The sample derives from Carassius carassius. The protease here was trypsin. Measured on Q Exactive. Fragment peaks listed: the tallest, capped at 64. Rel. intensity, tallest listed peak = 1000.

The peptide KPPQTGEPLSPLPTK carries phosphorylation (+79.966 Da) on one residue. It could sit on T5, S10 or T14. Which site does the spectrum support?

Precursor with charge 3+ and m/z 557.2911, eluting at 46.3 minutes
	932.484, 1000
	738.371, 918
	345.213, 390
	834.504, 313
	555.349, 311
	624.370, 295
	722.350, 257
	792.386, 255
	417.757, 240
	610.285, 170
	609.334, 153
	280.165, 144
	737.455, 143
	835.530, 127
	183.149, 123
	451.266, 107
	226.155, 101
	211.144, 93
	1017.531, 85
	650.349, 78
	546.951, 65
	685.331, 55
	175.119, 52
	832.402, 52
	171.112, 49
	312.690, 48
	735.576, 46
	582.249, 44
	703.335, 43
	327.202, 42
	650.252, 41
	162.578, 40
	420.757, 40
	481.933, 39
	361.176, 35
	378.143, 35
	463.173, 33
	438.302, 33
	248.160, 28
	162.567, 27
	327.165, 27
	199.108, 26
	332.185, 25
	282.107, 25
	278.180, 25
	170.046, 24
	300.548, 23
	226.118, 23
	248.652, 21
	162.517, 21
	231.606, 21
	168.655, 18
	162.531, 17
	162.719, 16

The fragment evidence, y2 at 248.160, y3 at 345.213 and y5 at 555.349, agrees with S10 but not with T14. The fragment evidence, y6 at 722.350, b7 at 738.371 and y8 at 932.484, agrees with S10 but not with T5. Site assignment: S10 (KPPQTGEPLS(ph)PLPTK).

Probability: 0.99
Peaks accounted for:
mz,ion
171.112,int PT-CO
183.149,int PL-CO
199.108,int PT
211.144,int PL
226.118,int PQ
226.155,b2
248.160,y2
278.180,y5^2
312.690,y6-H3PO4^2
327.165,int PQT
327.202,y3-H2O
345.213,y3
361.176,b7-NH3^2
378.143,int PLS(ph)
417.757,y8-H3PO4^2
451.266,b4
555.349,y5
609.334,b6
610.285,int PPQTGE
624.370,y6-H3PO4
685.331,int PLS(ph)PLP
703.335,b13-NH3^2
722.350,y6
737.455,y7-H3PO4
738.371,b7
834.504,y8-H3PO4
932.484,y8
1017.531,b10-H3PO4